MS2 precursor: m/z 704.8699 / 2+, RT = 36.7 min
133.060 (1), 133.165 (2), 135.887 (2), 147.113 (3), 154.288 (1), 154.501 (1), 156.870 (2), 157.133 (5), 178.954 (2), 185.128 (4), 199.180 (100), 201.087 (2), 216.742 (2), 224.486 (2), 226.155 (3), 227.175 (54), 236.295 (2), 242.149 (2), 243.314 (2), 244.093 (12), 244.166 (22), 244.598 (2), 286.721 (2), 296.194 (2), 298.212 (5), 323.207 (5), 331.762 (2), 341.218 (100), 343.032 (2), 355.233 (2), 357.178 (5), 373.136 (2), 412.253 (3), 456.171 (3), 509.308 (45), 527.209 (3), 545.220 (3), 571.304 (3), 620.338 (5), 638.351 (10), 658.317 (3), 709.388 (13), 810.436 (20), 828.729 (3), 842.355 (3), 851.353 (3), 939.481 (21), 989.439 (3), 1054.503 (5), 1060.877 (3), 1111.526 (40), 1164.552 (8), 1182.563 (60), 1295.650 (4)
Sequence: ILAGDETAEPAPPK
Estimated confidence: 99%
Close rivals: none close
Modifications: none
Molecular formula: C62H101N15O22
Theoretical neutral mass: 1407.7246 Da
Backbone bonds with an ion: 13 of 13
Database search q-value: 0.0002
Organism: Candidatus Thiodictyon
Annotated peaks: y1+ 147.11, y2+ 244.17, y3+ 341.22, y4+ 412.25, y5+ 509.31, y6+ 638.35, y7+ 709.39, y8+ 810.44, y9+ 939.48, y10+ 1054.50, y11+ 1111.53, y12+ 1182.56, y13+ 1295.65, b2+ 227.18, b3+ 298.21, b4+ 355.23, y2-H2O+ 226.16, y3-H2O+ 323.21, y6-H2O+ 620.34, y12-H2O+ 1164.55, a2+ 199.18, int LA-CO 157.13, int LA 185.13, int AE 201.09, int LAG 242.15, int AGD 244.09, int LAGD 357.18, int AGDE 373.14

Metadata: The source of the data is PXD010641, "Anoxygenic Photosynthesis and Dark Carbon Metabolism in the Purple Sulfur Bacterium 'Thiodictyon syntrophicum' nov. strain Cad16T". Sample species: Candidatus Thiodictyon syntrophicum str. Cad16. The sample: strain: Cad16T; genome: GCA_002813775.1; material: cells from in situ dialysis bag culture; medium: autotrophic Pfennig's medium II; setting: Lake Cadagno chemocline, in situ. Digested with trypsin. For these measurements the instrument was Q Exactive and fragmentation was done by HCD.